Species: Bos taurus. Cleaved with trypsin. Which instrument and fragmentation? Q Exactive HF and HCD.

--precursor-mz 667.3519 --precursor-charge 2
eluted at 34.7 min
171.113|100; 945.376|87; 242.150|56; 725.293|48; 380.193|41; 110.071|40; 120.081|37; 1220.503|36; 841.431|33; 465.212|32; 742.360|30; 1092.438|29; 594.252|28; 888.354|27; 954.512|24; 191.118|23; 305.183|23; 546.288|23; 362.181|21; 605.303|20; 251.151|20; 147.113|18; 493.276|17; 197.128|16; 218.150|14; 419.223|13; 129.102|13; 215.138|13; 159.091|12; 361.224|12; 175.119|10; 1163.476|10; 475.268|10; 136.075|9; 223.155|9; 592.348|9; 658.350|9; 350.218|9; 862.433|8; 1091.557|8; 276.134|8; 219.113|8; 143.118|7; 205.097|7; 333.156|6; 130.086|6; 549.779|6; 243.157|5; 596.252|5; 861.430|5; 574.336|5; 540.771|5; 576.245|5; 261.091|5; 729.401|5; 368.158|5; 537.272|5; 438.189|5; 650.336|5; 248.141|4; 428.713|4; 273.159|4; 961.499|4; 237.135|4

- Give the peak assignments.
  b3: 380.193
H immonium: 110.071
y7: 841.431
y6: 742.360
y8: 954.512
y3: 305.183
y9 2+: 546.288
b3-H2O: 362.181
y5: 605.303
y1: 147.113
b4: 493.276
y2: 218.150
y4: 419.223
y1-H2O: 129.102
a2: 215.138
W immonium: 159.091
b4-H2O: 475.268
b5: 592.348
prec-H2O 2+: 658.350
internal HLV: 350.218
y9: 1091.557
y1-NH3: 130.086
b9-H2O 2+: 549.779
b5-H2O: 574.336
b6: 729.401
internal HWN: 438.189

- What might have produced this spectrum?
  ELHLVHWNSAK
How sure: 0.99
Close rivals: none

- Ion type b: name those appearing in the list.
  b3, b4, b5 and b6.

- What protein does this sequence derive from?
  Carbonic anhydrase 1 (CA1, Q1LZA1), residues 118 to 128; the same sequence is also encoded elsewhere (other genes: 2).